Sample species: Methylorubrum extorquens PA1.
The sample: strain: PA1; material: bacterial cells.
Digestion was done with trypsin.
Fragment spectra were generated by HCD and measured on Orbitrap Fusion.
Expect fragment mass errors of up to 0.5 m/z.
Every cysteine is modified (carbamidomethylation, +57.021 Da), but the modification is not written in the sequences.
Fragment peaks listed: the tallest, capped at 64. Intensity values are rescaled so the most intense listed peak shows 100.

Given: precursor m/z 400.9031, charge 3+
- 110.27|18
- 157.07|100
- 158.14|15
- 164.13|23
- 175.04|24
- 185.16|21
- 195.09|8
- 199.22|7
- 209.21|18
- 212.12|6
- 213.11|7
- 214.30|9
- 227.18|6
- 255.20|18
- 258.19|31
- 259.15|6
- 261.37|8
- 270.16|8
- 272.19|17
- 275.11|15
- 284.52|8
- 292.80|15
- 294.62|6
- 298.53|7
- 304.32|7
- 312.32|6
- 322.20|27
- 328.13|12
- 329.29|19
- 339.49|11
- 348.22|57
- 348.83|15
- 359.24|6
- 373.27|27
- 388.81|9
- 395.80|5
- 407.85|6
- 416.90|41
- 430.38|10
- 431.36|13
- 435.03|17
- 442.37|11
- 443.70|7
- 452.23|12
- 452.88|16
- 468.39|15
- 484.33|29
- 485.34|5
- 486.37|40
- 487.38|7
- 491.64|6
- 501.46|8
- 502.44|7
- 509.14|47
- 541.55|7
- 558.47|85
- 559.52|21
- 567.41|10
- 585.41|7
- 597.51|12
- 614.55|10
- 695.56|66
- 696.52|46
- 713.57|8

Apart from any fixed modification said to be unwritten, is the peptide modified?
No, none.

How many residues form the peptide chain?
12 amino acid residues.

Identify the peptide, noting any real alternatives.
1) ALLAHHGAALAR (confidence 99%)

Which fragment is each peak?
y1 (175.04), y3 (359.24), y4 (430.38), y5 (501.46), y6 (558.47), y7 (695.56), y7²⁺ (348.22), y8²⁺ (416.90), y9²⁺ (452.23), y10²⁺ (509.14), b2 (185.16), b6²⁺ (322.20), b8³⁺ (258.19), y5-NH3 (484.33), a2 or y1-H2O (157.07), imm(H) (110.27), y5-NH3 iso1 (485.34), y6 iso1 (559.52)

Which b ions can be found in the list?
b2, b6 and b8.